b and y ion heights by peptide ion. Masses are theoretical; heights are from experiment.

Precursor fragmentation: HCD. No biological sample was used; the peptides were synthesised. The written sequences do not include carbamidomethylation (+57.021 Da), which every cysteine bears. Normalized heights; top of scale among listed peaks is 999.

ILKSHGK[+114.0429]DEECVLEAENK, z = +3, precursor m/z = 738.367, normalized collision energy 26
147.113	130	y1
227.175	100	b2
261.156	470	y2
390.198	150	y3
439.764	100	b7(2+)
442.302	70	b4
461.235	420	y4
497.277	180	b8(2+)
561.799	220	b9(2+)
590.278	529	y5
626.320	350	b10(2+)
703.362	999	y6
706.335	490	b11(2+)
755.870	649	b12(2+)
802.430	430	y7
812.412	320	b13(2+)
817.870	170	y13(2+)
876.933	330	b14(2+)
886.399	210	y14(2+)
912.451	170	b15(2+)
929.915	410	y15(2+)
962.461	280	y8
976.973	210	b16(2+)
993.963	809	y16(2+)
1033.994	200	b17(2+)
1050.505	230	y17(2+)
1091.504	160	y9

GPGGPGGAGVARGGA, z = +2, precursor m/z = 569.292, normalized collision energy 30
155.081	410	b2
212.103	260	b3
269.124	559	b4
366.177	140	b5
423.199	100	b6
431.236	110	y5
435.233	999	y11(2+)
463.744	559	y12(2+)
480.220	90	b7
492.254	100	y13(2+)
496.257	100	b13(2+)
540.781	639	y14(2+)
551.257	180	b8
587.326	420	y7
658.363	210	y8
715.385	340	y9
772.406	509	y10
869.459	989	y11
926.480	320	y12
983.502	579	y13

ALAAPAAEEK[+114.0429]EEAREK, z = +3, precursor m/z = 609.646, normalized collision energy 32
147.113	20	y1
185.128	320	b2
256.166	260	b3
276.155	10	y2
327.203	30	b4
432.257	30	y3
503.294	60	y4
566.783	10	y8(2+)
631.305	30	y9(2+)
632.336	50	y5
666.823	130	y10(2+)
702.342	110	y11(2+)
750.868	999	y12(2+)
761.379	70	y6
786.387	190	y13(2+)
821.905	310	y14(2+)
1003.517	60	y7
1132.559	60	y8
1261.602	60	y9
1332.639	60	y10
1403.676	30	y11
1500.729	10	y12

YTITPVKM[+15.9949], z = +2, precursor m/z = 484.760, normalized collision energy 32
166.053	80	y1
245.638	70	y4(2+)
265.118	330	b2
294.148	480	y2
296.162	20	y5(2+)
393.217	60	y3
479.250	40	b4
490.269	999	y4
591.317	539	y5
704.401	260	y6
805.449	140	y7

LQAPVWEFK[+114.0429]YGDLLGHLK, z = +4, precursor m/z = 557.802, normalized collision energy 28
147.113	50	y1
242.150	709	b2
260.197	80	y2
284.184	80	y5(2+)
313.187	300	b3
340.726	120	y6(2+)
397.256	40	y3
410.240	100	b4
426.751	70	y8(2+)
454.277	569	y4
468.926	60	y11(3+)
508.282	190	y9(2+)
509.308	400	b5
567.361	380	y5
573.967	190	y13(3+)
606.989	40	y14(3+)
607.322	60	b9(2+)
629.351	290	y10(2+)
639.340	599	y15(3+)
657.004	70	b16(3+)
663.019	999	y16(3+)
695.388	260	b6
702.885	669	y11(2+)
767.407	460	y12(2+)
774.878	120	b12(2+)
795.472	80	y7
824.430	180	b7
852.494	280	y8
860.446	500	y13(2+)
909.981	160	y14(2+)
958.507	190	y15(2+)
1015.557	280	y9

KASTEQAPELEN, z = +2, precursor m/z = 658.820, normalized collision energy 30
133.061	779	y1
200.139	30	b2
262.103	240	y2
287.171	30	b3
358.682	50	b7(2+)
375.187	120	y3
388.219	20	b4
407.209	50	b8(2+)
471.730	130	b9(2+)
528.272	80	b10(2+)
601.283	490	y5
645.320	200	b6
672.320	130	y6
716.357	979	b7
800.378	50	y7
813.410	40	b8
942.453	999	b9
1055.537	609	b10
1184.579	360	b11

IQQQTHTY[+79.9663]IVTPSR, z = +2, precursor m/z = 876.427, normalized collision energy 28
175.119	120	y1
242.150	240	b2
359.204	999	y3
370.208	120	b3
460.251	490	y4
559.320	90	y5
672.404	100	y6
736.374	90	b6
755.856	90	y12(2+)
837.421	90	b7
915.434	220	y7
1016.481	519	y8
1080.451	80	b8
1153.540	589	y9
1193.535	100	b9
1254.588	549	y10
1292.604	380	b10
1393.651	280	b11

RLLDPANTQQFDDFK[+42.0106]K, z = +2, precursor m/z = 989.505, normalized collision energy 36
147.113	30	y1
317.218	180	y2
383.277	40	b3
441.246	20	b8(2+)
464.287	40	y3
498.303	999	b4
579.314	40	y4
666.393	30	b6
694.341	20	y5
780.436	40	b7
841.409	20	y6
881.484	20	b8
1009.543	70	b9
1137.601	30	b10
1480.707	30	y12
1514.723	140	b13
1661.792	30	b14

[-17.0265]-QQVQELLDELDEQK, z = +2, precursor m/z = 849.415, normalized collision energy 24
147.113	90	y1
240.098	140	b2
275.171	120	y2
339.166	310	b3
404.214	120	y3
467.225	310	b4
519.241	360	y4
596.267	999	b5
632.325	200	y5
680.336	220	y11(2+)
709.352	689	b6
729.870	90	y12(2+)
761.368	210	y6
822.436	260	b7
876.395	889	y7
937.463	50	b8
989.479	789	y8
1066.505	70	b9
1102.563	490	y9
1179.589	30	b10
1231.605	370	y10
1359.664	90	y11

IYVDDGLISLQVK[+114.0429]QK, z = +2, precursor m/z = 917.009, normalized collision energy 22
147.113	40	y1
275.171	80	y2
277.155	220	b2
376.223	60	b3
491.250	70	b4
517.309	230	y3
606.277	130	b5
616.378	140	y4
663.298	90	b6
671.888	30	y11(2+)
729.402	130	y12(2+)
744.436	240	y5
776.383	320	b7
778.936	280	y13(2+)
779.927	50	b13(2+)
843.957	40	b14(2+)
857.520	190	y6
860.467	170	y14(2+)
889.467	350	b8
944.552	999	y7
976.499	60	b9
1057.636	500	y8
1089.583	20	b10
1170.720	70	y9
1217.641	60	b11
1227.742	180	y10
1316.710	60	b12
1342.769	70	y11
1457.796	110	y12
1556.864	70	y13
1558.848	40	b13